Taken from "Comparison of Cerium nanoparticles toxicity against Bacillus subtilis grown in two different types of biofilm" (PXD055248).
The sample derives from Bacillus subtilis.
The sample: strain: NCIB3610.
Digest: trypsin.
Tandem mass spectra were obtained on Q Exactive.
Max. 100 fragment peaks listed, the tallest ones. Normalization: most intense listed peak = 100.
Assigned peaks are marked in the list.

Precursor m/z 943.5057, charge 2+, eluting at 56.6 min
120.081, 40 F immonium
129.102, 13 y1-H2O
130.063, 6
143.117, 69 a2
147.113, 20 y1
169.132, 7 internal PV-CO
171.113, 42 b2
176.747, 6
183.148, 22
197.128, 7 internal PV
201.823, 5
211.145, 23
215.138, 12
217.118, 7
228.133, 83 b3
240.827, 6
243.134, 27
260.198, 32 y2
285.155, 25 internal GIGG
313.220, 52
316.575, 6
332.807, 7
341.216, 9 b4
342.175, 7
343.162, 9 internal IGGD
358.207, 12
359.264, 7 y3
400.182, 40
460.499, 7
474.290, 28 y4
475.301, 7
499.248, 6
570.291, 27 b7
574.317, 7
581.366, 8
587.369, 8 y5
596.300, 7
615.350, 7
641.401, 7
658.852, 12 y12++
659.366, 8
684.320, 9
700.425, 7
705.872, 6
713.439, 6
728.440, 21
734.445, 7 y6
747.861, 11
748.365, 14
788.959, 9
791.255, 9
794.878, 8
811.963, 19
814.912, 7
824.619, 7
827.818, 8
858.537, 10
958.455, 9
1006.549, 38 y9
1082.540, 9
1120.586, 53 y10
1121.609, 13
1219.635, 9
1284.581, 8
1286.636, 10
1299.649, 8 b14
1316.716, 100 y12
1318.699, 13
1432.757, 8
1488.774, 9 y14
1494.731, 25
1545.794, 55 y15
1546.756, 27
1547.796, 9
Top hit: AVGIGGDPVNGTNFIDVLK
Assignment confidence: firm, 99%
Calculated monoisotopic mass: 1884.9945 Da | Intensity explained: 54% | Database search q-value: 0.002 | Protein match: Succinate--CoA ligase [ADP-forming] subunit alpha (sucD, P80865) | Cleavage: one end was not made by the enzyme | Order taken from the database: A1-V2, G6-D7, P8-V9, G11-N13